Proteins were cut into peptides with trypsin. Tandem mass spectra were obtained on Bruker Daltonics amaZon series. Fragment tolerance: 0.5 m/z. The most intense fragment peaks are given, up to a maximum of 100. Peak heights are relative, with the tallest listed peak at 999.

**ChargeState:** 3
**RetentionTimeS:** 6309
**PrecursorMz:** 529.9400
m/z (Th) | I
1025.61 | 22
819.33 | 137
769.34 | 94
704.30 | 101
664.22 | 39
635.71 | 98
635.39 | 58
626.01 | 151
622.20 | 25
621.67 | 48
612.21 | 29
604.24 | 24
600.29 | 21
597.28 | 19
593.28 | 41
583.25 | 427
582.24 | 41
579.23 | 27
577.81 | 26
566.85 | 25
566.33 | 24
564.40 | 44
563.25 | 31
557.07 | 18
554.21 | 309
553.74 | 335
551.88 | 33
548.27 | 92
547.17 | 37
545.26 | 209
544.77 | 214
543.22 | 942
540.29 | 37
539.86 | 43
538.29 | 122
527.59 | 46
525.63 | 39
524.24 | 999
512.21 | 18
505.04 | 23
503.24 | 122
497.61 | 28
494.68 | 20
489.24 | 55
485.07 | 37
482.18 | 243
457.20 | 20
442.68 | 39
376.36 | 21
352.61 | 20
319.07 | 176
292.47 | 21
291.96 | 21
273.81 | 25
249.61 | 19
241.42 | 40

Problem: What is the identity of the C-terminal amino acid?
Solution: Arginine (R)

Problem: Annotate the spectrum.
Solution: p-H2O+++ 524.24; y5 583.25; b10++ 553.74; y4 482.18; b10-H2O++ 544.77; y3 319.07; b8 819.33; b9++ 503.24; b7 704.30; b11++ 635.71; y6 769.34; b5 548.27; y7++ 442.68

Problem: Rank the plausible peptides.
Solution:
1. ILHLAGVDWTYGSR [firm, 99%]

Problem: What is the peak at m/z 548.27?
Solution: Peak m/z 548.27 -> b5: the first 5 residues (ILHLA), charge 1+.

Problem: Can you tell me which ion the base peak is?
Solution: m/z 524.24 = p-H2O+++; the whole peptide after loss of water.